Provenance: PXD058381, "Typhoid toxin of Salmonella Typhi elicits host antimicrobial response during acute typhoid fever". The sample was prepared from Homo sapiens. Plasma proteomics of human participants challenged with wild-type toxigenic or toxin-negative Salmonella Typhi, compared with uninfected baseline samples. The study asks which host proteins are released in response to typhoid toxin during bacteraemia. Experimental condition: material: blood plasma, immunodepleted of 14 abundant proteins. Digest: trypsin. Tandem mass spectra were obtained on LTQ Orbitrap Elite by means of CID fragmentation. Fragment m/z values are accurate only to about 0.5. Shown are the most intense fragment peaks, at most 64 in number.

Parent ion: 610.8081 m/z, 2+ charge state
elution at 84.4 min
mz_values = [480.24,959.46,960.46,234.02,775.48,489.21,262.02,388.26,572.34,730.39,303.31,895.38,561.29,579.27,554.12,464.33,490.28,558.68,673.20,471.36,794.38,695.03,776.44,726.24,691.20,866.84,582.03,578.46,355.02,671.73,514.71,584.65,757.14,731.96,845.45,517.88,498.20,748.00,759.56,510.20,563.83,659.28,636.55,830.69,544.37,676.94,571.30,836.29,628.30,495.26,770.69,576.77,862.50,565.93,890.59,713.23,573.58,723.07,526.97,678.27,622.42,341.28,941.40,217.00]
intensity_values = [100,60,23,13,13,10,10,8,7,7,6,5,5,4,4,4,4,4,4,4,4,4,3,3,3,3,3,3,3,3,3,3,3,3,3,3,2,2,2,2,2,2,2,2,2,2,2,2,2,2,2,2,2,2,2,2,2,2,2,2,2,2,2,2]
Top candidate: none found
Neutral mass: 1219.602 Da